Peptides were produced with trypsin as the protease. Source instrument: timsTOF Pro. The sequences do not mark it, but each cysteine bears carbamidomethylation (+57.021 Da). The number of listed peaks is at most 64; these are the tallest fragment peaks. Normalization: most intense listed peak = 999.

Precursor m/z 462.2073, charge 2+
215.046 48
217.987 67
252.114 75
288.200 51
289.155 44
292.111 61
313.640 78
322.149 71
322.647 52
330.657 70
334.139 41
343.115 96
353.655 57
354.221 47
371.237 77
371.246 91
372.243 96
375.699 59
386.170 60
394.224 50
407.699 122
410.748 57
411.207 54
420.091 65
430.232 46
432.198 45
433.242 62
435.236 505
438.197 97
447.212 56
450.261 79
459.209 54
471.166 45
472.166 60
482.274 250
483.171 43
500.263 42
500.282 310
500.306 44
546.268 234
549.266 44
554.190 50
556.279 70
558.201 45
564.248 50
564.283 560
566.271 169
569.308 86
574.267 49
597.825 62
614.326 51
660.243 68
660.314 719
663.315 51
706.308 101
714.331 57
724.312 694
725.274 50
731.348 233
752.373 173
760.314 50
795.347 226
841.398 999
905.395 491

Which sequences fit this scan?
QACEM(ox)LR - 99%

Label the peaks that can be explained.
| m/z | ion |
|---|---|
| 660.314 | y5-CH4SO |
| 724.312 | y5 |
| 564.283 | y4 |
| 435.236 | y3 |
| 500.282 | y4-CH4SO |
| 546.268 | y4-H2O |
| 731.348 | y6-CH4SO |
| 795.347 | y6 |
| 706.308 | y5-H2O |
| 371.237 | y3-CH4SO |
| 353.655 | y5-H2O++ |
| 288.200 | y2 |
| 471.166 | b4-H2O |

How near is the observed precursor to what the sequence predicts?
Theory gives m/z 462.2073; the error is then 0.0 ppm.

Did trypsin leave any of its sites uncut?
No.

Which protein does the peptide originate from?
NADH-quinone oxidoreductase subunit D (nuoD, Q9A6X4), residues 279 to 285.

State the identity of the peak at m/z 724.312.
m/z 724.312, ion y5, the last 5 residues (CEMLR), charge 1+.